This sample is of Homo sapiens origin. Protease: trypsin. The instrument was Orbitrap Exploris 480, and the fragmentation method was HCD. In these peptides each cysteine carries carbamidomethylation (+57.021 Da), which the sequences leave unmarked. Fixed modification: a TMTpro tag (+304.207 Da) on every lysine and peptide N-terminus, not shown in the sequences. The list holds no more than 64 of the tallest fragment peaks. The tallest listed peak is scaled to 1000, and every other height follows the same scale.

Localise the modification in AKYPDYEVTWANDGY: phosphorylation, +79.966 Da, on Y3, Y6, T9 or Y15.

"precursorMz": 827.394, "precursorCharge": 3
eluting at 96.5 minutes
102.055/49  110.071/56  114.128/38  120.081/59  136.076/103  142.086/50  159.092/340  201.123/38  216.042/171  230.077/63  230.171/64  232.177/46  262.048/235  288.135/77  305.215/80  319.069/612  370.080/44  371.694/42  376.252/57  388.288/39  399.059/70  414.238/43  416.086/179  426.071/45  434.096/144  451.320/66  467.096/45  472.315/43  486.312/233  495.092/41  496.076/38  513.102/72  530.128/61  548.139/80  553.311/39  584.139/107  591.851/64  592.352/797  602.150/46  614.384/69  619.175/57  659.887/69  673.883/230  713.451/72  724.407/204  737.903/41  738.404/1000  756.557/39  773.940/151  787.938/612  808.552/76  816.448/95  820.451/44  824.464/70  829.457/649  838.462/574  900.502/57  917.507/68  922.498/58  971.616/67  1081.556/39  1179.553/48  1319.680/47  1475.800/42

The answer is Y15, corresponding to AKYPDYEVTWANDGY[Phospho]. Supporting ion data: y1 at 262.048, y2 at 319.069 and b9++ at 838.462. Fit: Y15, not T9. Placement on Y15 fits y2 at 319.069, b7++ at 738.404 and b8++ at 787.938; placement on Y6 does not. y2 at 319.069, b5++ at 592.352 and b7++ at 738.404 can be explained by Y15 but not by Y3.

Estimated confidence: very high
Explained peaks:
102.06 → imm. E
136.08 → imm. Y
159.09 → imm. W
201.12 → internal VT
216.04 → imm. Y(ph)
230.08 → internal ND
262.05 → y1
288.14 → internal TW
305.22 → whole tag
319.07 → y2
376.25 → b1
416.09 → y3-H2O
434.10 → y3
486.31 → b3++
530.13 → y4-H2O
548.14 → y4
592.35 → b5++
602.15 → y5-NH3
619.18 → y5
673.88 → b6++
738.40 → b7++
787.94 → b8++
808.55 → b2
829.46 → b9-H2O++
838.46 → b9++
922.50 → b10-H2O++
971.62 → b3
1081.56 → b13++
1475.80 → b7